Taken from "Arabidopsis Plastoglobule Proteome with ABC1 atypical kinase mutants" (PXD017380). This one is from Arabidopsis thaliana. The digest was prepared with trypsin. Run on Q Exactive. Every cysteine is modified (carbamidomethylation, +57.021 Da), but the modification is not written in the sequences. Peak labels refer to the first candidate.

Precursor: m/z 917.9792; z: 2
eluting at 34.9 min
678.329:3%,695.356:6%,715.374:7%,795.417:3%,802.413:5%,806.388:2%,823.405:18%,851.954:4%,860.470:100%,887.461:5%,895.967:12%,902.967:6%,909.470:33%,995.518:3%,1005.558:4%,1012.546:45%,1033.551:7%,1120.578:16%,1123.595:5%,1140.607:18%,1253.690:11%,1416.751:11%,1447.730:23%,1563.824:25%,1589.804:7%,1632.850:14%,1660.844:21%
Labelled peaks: b5-NH3+ 678.329, b5+ 695.356, y7+ 715.374, a6+ 795.417, y8+ 802.413, b6-NH3+ 806.388, b6+ 823.405, y15-NH3++ 851.954, y15++ 860.470, parent-NH3++ 909.470, y10-NH3+ 995.518, a8+ 1005.558, y10+ 1012.546, b8+ 1033.551, b9+ 1120.578, y11+ 1140.607, y12+ 1253.690, y13+ 1416.751, b12+ 1447.730, y14+ 1563.824, b14+ 1589.804, a15+ 1632.850, b15+ 1660.844
Interpretation: DRFYIQPLSPTEAAAR (firm, 99%)
Elemental formula: C82H127N23O25
Monoisotopic mass: 1833.9373 Da
Precursor mass error: +3.5 ppm
Cleavages seen: 11 of 15
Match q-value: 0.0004
Observed mass: 1833.944 Da
Order taken from the database: P7-L8, P10-E12